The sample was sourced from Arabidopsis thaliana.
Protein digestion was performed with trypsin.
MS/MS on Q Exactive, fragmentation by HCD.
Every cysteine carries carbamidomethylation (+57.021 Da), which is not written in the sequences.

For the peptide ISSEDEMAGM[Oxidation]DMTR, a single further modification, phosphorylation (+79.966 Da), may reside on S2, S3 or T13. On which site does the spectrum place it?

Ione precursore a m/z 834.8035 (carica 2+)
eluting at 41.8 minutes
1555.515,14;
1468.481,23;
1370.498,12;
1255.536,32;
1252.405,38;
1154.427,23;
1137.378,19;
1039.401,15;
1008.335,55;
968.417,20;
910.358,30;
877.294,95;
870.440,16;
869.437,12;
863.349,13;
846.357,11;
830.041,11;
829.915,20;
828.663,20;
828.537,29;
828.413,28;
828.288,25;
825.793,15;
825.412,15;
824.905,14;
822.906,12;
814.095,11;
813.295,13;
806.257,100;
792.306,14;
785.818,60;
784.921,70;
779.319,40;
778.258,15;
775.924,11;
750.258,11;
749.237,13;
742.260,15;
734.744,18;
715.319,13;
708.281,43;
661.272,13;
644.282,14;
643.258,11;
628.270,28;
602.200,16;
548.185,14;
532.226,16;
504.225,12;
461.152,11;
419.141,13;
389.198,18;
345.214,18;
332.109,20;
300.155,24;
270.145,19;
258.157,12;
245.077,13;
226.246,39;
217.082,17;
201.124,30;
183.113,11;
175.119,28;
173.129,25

The peptide is ISSEDEMAGM[Oxidation]DMT[Phospho]R, with the modification on T13. Judged by y6 at 806.257, y7 at 877.294 and y8 at 1008.335, the fit is to T13 and not to S3. Modification at T13 explains y6 at 806.257, y7 at 877.294 and y8 at 1008.335; modification at S2 does not.

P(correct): 99%
Annotated peaks: y6 at 806.257, y7 at 877.294, precursor-H3PO4++ at 785.818, y8 at 1008.335, y6-H3PO4 at 708.281, y7-H3PO4 at 779.319, y10 at 1252.405, b2 at 201.124, y8-H3PO4 at 910.358, y1 at 175.119, a2 at 173.129, y12 at 1468.481, y10-H3PO4 at 1154.427, int SED at 332.109, b3-H2O at 270.145, y9 at 1137.378, y3-H3PO4 at 389.198, y12++ at 734.744, int SE at 217.082, b5 at 532.226, y4 at 602.200, y13++ at 778.258, precursor-H2O++ at 825.793, y9-H3PO4 at 1039.401, y6-CH4SO at 742.260, y13 at 1555.515, b7 at 792.306, y7-CH4SO at 813.295, int SSED at 419.141, b8 at 863.349, int ED at 245.077, b6 at 661.272, y5 at 749.237, y2-H3PO4 at 258.157, y12-H3PO4 at 1370.498, y4-H3PO4 at 504.225, int SEDE at 461.152, b2-H2O at 183.113, b6-H2O at 643.258